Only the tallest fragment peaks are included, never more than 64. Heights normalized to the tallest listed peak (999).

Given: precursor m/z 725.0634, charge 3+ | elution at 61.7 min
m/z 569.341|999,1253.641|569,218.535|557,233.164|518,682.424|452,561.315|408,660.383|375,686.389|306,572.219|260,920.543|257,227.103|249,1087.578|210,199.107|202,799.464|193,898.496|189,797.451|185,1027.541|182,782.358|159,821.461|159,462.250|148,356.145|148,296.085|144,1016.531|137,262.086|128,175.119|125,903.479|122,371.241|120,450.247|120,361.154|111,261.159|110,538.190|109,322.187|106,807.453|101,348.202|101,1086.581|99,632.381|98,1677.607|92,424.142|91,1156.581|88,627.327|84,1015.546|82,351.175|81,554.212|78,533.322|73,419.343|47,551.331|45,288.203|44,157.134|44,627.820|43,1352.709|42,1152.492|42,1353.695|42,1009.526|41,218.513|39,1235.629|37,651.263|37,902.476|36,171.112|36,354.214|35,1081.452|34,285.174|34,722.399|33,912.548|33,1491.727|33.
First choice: FIPIHNVVPEETDLPTPVR
Chance of being right: 99%
Modifications: none
Elemental formula: C100H157N25O29
Intensity explained: 65%
Bond coverage: 12 of 18
Source protein: Secretory 24CD, isoform C (Sec24CD, M9PC99)
Residues: 1051-1069
Precursor neutral mass: 2172.168 Da
Order not shown by the fragments: F1-I2, P3-N6, P15-T16, P17-V18
Assignments:
m/z 171.112: int(PT-CO)
m/z 175.119: y(1)
m/z 199.107: int(PT)
m/z 227.103: int(PE)
m/z 233.164: a(2)
m/z 261.159: b(2)
m/z 285.174: y(5)(2+)
m/z 348.202: int(PIH)
m/z 351.175: int(HNV)
m/z 354.214: y(3)-NH3
m/z 356.145: int(PEE)
m/z 371.241: y(3)
m/z 450.247: int(HNVV)
m/z 462.250: int(PIHN)
m/z 551.331: y(5)-H2O
m/z 561.315: int(PIHNV)
m/z 569.341: y(5)
m/z 572.219: int(PEETD)
m/z 627.327: y(11)(2+)
m/z 660.383: int(PIHNVV)
m/z 682.424: y(6)
m/z 722.399: b(6)
m/z 797.451: y(7)
m/z 821.461: b(7)
m/z 898.496: y(8)
m/z 920.543: b(8)
m/z 1009.526: y(9)-H2O
m/z 1027.541: y(9)
m/z 1156.581: y(10)
m/z 1235.629: y(11)-H2O
m/z 1253.641: y(11)
m/z 1352.709: y(12)
m/z 1491.727: b(13)

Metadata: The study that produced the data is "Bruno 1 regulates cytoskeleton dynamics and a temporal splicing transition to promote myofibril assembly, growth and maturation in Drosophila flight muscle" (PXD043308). The sample was sourced from Drosophila melanogaster. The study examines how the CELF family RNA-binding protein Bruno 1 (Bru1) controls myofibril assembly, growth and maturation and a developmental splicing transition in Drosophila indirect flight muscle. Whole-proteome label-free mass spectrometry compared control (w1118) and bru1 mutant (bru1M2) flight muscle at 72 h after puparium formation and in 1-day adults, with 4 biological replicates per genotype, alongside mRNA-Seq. Experimental condition: material: flight muscle. Proteins were proteolysed with trypsin. The measurements used Q Exactive HF as the mass spectrometer and HCD for fragmentation.